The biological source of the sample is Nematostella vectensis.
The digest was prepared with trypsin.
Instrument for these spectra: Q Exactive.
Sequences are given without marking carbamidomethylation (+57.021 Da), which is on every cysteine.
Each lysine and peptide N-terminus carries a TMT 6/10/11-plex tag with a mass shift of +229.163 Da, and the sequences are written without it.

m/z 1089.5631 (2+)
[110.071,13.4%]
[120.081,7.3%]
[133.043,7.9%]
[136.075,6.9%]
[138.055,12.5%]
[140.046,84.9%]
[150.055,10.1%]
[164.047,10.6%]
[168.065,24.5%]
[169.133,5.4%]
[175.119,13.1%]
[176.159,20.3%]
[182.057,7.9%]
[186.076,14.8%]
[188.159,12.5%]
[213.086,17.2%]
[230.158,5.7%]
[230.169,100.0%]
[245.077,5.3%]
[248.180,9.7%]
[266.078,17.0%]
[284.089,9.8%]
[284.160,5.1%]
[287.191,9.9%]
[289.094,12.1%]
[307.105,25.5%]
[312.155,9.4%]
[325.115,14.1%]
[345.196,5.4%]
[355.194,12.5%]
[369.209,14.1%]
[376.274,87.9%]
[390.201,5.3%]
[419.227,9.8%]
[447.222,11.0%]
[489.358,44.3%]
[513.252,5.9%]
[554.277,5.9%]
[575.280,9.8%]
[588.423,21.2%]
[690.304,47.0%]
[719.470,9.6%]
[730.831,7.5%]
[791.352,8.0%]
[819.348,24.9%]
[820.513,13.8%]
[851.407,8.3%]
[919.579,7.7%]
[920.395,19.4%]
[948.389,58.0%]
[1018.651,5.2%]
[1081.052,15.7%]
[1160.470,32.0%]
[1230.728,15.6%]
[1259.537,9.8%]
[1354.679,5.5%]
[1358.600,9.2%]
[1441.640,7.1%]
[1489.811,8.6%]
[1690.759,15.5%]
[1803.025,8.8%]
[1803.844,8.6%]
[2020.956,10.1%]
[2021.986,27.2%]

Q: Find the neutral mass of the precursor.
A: Mass (neutral) 2177.112 Da, computed as (m/z − 1.00728) × 2.

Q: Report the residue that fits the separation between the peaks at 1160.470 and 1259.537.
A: Gap: 99.067 | Match: valine (V) | Residue mass: 99.068

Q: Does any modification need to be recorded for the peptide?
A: No modification to report.

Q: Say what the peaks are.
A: 376.274 (y1) | 489.358 (y2) | 588.423 (y3) | 719.470 (y4) | 820.513 (y5) | 919.579 (y6) | 1018.651 (y7) | 1230.728 (y9) | 287.191 (b1) | 447.222 (b2) | 575.280 (b3) | 690.304 (b4) | 819.348 (b5) | 948.389 (b6) | 1160.470 (b8) | 1259.537 (b9) | 1358.600 (b10) | 1441.640 (b11-H2O) | 419.227 (a2) | 791.352 (a5) | 920.395 (a6) | 1081.052 (p-NH3++) | 213.086 (internal PD) | 245.077 (internal DE) | 289.094 (internal CQ) | 312.155 (internal PDV) | 133.043 (immonium C(cam)) | 230.169 (tag ion)

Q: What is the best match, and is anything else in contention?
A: GCQDEEPDVVTMVIK - very high

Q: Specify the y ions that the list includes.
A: y1, y2, y3, y4, y5, y6, y7 and y9.

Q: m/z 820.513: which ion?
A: The ion y5 gives the peak at m/z 820.513; it corresponds to the last 5 residues (TMVIK), charge 1+.

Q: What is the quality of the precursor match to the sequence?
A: Theoretical m/z 1089.5630; mass error +0.1 ppm.